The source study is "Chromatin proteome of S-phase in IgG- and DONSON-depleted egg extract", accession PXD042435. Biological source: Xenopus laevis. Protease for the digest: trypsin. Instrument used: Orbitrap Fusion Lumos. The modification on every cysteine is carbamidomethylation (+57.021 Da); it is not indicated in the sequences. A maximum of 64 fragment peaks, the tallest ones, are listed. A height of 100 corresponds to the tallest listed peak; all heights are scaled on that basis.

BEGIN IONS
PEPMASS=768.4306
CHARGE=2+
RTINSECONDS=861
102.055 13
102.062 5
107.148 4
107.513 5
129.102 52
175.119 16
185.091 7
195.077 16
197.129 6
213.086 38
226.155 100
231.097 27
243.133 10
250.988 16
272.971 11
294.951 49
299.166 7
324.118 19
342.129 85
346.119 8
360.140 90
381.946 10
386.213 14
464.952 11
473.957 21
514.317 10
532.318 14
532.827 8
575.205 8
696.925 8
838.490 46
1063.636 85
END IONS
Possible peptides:
1) ETEIPKPINKPNR: confident
Modifications: none | Precursor error: -0.1 ppm | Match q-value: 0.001 | Taxon: Xenopus laevis | Order not shown by the fragments: E1-T2, P5-K6, P7-K10, P11-N12
Peak assignments:
175.119 y1+
386.213 y3+
838.490 y7+
1063.636 y9+
532.318 y9++
231.097 b2+
360.140 b3+
213.086 b2-H2O+
342.129 b3-H2O+
102.055 a1+
226.155 int. PK
243.133 int. EI